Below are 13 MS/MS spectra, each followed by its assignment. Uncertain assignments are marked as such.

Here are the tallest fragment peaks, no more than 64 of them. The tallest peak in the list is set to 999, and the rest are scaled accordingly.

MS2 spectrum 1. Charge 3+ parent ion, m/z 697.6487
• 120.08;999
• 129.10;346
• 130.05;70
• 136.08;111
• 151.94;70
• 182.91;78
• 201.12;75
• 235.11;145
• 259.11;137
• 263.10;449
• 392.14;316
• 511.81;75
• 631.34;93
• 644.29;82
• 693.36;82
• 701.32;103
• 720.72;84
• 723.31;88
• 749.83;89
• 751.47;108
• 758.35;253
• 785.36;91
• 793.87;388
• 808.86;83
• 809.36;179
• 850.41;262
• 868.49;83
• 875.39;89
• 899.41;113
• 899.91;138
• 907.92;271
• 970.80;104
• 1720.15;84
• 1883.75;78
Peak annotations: y10²⁺ = 644.29, y11²⁺ +N = 701.32, y12²⁺ +N = 758.35, y13²⁺ +A = 793.87, y14²⁺ +L = 850.41, y15²⁺ +D = 907.92, b1 +[Acetyl]-S = 130.05, b3 +FD = 392.14, y12-NH3²⁺ = 749.83, y13-NH3²⁺ = 785.36, y15-NH3²⁺ = 899.41, b2-H2O = 259.11, int(FD-CO) = 235.11, int(FD) = 263.10, Imm-F = 120.08, Imm-Y = 136.08, y15-NH3²⁺+i = 899.91
Best hit: [Acetyl]-SFDLANNGNDKEDRKYY 0.90
Theoretical neutral mass: 2089.9341 Da
Precursor neutral mass: 2089.924 Da

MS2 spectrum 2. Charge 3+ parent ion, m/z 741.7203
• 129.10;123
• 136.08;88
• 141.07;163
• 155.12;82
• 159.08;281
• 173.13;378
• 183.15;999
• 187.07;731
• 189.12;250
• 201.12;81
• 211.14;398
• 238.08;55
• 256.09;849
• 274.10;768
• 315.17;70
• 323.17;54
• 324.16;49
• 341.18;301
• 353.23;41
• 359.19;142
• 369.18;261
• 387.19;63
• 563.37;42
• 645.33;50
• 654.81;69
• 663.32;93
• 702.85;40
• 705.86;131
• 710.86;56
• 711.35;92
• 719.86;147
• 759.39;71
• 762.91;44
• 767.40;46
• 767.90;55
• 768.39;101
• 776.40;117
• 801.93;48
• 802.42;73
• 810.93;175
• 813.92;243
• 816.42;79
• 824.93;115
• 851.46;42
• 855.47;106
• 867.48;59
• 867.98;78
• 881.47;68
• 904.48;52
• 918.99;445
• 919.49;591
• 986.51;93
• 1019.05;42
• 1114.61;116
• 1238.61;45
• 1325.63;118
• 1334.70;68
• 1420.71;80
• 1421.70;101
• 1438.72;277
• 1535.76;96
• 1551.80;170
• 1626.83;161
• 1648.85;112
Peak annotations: none
Best hit: none found
Precursor neutral mass: 2222.139 Da

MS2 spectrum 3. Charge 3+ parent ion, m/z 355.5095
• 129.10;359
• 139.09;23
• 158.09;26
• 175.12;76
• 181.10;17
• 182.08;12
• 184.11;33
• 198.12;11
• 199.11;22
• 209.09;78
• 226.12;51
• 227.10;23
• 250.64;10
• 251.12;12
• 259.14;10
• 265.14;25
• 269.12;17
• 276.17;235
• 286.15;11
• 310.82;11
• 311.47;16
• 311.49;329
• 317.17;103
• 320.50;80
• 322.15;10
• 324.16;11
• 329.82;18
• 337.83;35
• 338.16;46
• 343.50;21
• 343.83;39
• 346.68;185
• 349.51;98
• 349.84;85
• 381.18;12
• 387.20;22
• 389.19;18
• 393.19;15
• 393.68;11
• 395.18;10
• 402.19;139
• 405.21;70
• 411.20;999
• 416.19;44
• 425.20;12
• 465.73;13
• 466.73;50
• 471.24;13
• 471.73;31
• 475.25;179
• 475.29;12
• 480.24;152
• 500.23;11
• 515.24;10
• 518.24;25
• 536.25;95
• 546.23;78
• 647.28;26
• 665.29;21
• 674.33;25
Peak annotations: y1 +R = 175.12, y2 +T = 276.17, y3 +E = 405.21, y4 +M = 536.25, y5²⁺ +R = 346.68, y6²⁺ +E = 411.20, y7²⁺ +K = 475.25, y7³⁺ = 317.17, b4²⁺ = 265.14, b6²⁺ +ME = 395.18, y1-NH3 = 158.09, y2-NH3 = 259.14, y3-H2O = 387.20, y4-H2O = 518.24, y5-H2O = 674.33, y6-H2O²⁺ = 402.19, y7-NH3²⁺ = 466.73, b2-H2O = 226.12, b2-NH3 = 227.10, b5-NH3²⁺ = 322.15, p-H2O³⁺ = 349.51, p-NH3³⁺ = 349.84, int(ER) = 286.15, int(ERME) = 546.23
Best hit: DKERMETR 0.99
Theoretical neutral mass: 1063.5080 Da
Precursor neutral mass: 1063.507 Da

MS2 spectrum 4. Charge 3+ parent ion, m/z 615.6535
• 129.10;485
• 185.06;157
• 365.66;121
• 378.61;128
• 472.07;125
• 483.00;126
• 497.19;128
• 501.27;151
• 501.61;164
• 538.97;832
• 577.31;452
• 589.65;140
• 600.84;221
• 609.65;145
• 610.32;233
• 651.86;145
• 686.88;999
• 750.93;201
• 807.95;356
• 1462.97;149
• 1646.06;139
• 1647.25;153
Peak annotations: y10²⁺ = 600.84, y12²⁺ +AT = 686.88, y13²⁺ +K = 750.93, y15²⁺ +GG = 807.95, y15³⁺ = 538.97, y16³⁺ +D = 577.31, y4-NH3 = 501.27, p-H2O³⁺ = 609.65
Best hit: DDGGKATPRTTVQRTEL 0.90
Theoretical neutral mass: 1843.9388 Da
Precursor neutral mass: 1843.939 Da

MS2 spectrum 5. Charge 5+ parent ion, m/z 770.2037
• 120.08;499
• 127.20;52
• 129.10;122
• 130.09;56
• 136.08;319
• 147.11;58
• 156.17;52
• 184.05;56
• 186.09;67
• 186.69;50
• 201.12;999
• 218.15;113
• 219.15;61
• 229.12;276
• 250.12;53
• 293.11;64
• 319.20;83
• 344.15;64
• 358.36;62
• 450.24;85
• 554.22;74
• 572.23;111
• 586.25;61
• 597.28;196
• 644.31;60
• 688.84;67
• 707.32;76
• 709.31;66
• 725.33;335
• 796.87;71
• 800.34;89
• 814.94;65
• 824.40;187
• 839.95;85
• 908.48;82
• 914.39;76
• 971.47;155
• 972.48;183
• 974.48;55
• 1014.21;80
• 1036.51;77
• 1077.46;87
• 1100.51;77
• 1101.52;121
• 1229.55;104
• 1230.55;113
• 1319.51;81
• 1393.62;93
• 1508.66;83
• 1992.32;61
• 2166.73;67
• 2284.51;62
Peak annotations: none
Best hit: no peptide assigned
Precursor neutral mass: 3845.982 Da

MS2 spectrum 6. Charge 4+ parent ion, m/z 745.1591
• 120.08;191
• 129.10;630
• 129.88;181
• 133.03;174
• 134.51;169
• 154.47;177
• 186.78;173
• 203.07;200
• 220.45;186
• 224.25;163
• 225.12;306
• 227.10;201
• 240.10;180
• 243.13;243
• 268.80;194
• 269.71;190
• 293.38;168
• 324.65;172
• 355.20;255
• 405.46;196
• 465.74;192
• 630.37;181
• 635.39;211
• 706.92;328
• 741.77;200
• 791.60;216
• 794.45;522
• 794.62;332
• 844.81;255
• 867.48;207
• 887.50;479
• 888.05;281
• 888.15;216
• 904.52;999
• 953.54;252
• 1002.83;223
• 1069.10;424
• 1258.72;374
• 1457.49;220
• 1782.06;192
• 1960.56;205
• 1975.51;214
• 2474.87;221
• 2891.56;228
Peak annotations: y5 = 635.39, y8 +PAT = 904.52, y11 +PEK = 1258.72, y15²⁺ = 867.48, b2 +DS = 203.07, y8-NH3 = 887.50, int(PEK) = 355.20, Imm-F = 120.08
Best hit: DSVQQQAFVKLFQSLPEKPATTVRIF 0.60; else something unlisted 0.40
Precursor neutral mass: 2976.607 Da

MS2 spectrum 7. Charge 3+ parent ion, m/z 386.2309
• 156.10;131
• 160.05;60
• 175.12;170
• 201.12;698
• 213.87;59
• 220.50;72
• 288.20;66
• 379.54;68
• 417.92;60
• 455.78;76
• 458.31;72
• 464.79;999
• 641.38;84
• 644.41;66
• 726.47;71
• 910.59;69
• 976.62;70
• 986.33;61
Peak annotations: y1 +R = 175.12, y2 +L = 288.20, y4 +GI = 458.31, y6 +SV = 644.41, y9²⁺ +GAR = 464.79, y9-H2O²⁺ = 455.78, a2 = 201.12
Best hit: DIGARSVGILR 0.98
Theoretical neutral mass: 1155.6724 Da
Precursor neutral mass: 1155.671 Da

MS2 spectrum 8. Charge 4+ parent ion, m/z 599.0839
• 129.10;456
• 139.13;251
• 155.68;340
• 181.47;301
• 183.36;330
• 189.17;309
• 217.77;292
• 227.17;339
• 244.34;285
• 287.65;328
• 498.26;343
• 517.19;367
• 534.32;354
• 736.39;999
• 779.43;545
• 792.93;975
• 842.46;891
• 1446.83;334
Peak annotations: y4 = 498.26, b12²⁺ = 736.39, b13²⁺ +L = 792.93, b14²⁺ +V = 842.46
Best hit: DKDRVVPERYVNLVIVTSKY 0.60; else something unlisted 0.40
Precursor neutral mass: 2392.306 Da

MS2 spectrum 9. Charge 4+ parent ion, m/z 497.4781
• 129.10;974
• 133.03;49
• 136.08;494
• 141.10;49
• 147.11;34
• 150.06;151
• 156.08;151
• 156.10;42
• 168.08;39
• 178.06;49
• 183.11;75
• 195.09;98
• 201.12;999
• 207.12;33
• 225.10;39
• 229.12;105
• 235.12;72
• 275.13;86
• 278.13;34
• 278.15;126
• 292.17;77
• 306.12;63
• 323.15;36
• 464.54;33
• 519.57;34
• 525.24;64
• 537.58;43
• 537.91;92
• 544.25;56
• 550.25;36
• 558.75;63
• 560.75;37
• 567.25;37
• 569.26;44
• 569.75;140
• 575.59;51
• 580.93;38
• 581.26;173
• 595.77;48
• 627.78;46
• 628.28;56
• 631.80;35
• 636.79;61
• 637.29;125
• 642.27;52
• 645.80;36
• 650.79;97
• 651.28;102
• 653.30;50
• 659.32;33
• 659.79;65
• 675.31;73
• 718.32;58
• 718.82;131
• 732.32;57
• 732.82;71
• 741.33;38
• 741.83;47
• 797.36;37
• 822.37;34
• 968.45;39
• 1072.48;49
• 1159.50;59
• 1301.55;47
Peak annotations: y1 +M = 150.06, y2 +K = 278.15, y11²⁺ = 631.80, y12²⁺ +S = 675.31, y13²⁺ +S = 718.82, y14³⁺ +H = 525.24, y15³⁺ +G = 544.25, b2 +DL = 229.12, a2 = 201.12, int(QGH) = 323.15, Imm-Y = 136.08
Best hit: DLQGHSSGSARTEGYYKM 0.90
Theoretical neutral mass: 1985.8901 Da
Precursor neutral mass: 1985.883 Da

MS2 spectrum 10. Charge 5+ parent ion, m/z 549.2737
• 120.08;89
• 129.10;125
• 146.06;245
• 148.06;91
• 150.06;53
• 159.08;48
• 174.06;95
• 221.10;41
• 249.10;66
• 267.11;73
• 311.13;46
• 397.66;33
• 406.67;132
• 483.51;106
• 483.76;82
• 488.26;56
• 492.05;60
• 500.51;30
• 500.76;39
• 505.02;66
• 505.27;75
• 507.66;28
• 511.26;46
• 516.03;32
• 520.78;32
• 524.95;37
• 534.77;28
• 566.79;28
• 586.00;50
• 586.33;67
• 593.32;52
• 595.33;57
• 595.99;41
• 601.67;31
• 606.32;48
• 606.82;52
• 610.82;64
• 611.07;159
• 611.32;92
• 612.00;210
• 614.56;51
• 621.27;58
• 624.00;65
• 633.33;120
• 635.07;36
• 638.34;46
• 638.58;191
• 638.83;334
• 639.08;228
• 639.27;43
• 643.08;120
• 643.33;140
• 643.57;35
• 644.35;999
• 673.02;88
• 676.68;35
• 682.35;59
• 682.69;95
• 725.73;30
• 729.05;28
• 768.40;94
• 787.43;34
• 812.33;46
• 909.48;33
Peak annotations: none
Best hit: none found
Precursor neutral mass: 2741.332 Da

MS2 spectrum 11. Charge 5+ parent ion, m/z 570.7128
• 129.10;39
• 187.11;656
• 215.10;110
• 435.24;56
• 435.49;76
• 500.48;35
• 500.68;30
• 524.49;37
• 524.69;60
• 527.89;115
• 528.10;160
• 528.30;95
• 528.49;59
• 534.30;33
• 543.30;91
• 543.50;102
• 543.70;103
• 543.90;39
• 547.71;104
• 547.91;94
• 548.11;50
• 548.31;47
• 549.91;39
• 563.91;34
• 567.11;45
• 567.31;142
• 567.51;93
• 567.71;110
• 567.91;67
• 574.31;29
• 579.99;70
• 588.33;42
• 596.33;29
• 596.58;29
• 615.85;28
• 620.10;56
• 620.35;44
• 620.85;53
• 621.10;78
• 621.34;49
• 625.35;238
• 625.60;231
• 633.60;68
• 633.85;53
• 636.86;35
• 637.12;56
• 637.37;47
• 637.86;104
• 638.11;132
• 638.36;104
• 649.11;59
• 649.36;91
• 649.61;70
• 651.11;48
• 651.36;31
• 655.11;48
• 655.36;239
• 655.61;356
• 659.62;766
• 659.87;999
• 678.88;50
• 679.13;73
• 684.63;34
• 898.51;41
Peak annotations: y14³⁺ = 579.99, y22⁵⁺ = 527.89, y23⁵⁺ +V = 547.71, b2 +DV = 215.10, a2 = 187.11, p-H2O⁵⁺ = 567.11, p-NH3⁵⁺ = 567.31, y22⁵⁺+i = 528.10, y22⁵⁺+2i = 528.30, y22⁵⁺+3i = 528.49, y23⁵⁺+i = 547.91, y23⁵⁺+2i = 548.11, y23⁵⁺+3i = 548.31, p-NH3⁵⁺+i = 567.51, p-NH3⁵⁺+2i = 567.71, p-NH3⁵⁺+3i = 567.91
Best hit: DVSAKVRQLDLARSRVAEC[Carbamidomethyl]QRRVH 0.45; else something unlisted 0.55
Precursor neutral mass: 2848.528 Da

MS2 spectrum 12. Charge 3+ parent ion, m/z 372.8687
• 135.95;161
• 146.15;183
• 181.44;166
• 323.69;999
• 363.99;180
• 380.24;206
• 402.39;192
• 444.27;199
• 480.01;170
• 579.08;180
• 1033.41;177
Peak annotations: y5²⁺ = 323.69, y6²⁺ +L = 380.24, y7²⁺ +Q = 444.27
Best hit: DNQLMRALR 0.90
Theoretical neutral mass: 1115.5870 Da
Precursor neutral mass: 1115.584 Da

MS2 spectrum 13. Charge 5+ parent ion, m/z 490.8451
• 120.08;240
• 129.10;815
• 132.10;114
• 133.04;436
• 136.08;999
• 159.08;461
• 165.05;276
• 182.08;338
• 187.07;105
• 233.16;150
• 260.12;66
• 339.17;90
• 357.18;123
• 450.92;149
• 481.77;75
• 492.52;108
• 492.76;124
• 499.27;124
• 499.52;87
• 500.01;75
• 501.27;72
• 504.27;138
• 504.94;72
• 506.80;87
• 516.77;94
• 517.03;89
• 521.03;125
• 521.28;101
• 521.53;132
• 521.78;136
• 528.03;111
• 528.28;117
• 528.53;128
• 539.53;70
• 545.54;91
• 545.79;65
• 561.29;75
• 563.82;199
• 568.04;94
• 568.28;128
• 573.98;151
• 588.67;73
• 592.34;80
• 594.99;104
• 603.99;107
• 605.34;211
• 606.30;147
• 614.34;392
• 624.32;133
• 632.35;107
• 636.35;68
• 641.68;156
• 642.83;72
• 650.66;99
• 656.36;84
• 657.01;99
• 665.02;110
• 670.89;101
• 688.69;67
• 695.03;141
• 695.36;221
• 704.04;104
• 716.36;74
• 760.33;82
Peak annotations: none
Best hit: no reliable match
Precursor neutral mass: 2449.189 Da

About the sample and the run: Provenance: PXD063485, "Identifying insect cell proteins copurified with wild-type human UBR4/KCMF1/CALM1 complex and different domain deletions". In terms of species, the sample is from Trichoplusia ni. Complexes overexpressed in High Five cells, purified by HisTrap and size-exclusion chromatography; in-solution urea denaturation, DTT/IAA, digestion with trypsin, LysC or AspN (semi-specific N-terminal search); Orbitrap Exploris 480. Sample conditions: strain: High Five cells; material: purified recombinant human UBR4/KCMF1/CALM1 complex with copurified insect proteins; extract: HisTrap affinity and size-exclusion purification. Peptides were produced with Asp-N as the protease. Precursors were fragmented using HCD; instrument: Orbitrap Exploris 480.